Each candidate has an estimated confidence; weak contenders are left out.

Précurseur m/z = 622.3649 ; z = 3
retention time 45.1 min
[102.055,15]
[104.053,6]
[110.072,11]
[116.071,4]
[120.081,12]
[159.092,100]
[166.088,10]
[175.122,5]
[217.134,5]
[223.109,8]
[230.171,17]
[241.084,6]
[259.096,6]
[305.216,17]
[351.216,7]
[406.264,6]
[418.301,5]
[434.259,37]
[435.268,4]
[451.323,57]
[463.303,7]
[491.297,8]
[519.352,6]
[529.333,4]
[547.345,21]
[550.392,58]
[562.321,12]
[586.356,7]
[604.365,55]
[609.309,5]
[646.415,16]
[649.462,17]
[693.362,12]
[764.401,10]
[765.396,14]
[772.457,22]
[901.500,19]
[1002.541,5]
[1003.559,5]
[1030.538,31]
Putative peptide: (tmtpro)-EIGPAEEWVVK(tmtpro) [99%]
Modified residues: a TMTpro tag on the N-terminus and a TMTpro tag on K11
Error: +7.4 ppm
Bond coverage: 9 of 10
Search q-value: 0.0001
From protein: Reticulon-3 (Rtn3, Q9ES97)
Order not fixed by the main ion series: P4-A5
Marked peaks: {"imm(E)": 102.055, "imm(W)": 159.092, "internal EE-18": 241.084, "internal EE": 259.096, "tag ion": 305.216, "a1": 406.264, "b1": 434.259, "y1": 451.323, "a2": 519.352, "b2-18": 529.333, "b2": 547.345, "y2": 550.392, "b3-18": 586.356, "b3": 604.365, "y3": 649.462, "b5": 772.457, "b6": 901.500, "b7": 1030.538}

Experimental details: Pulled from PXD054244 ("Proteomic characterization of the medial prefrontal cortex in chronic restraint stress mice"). The sample material stems from Mus musculus. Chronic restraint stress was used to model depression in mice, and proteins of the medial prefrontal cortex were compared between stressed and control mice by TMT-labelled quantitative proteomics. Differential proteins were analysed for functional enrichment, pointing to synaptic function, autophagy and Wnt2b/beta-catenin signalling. The peptides come from proteins digested with trypsin. Instrument of acquisition: Orbitrap Fusion Lumos.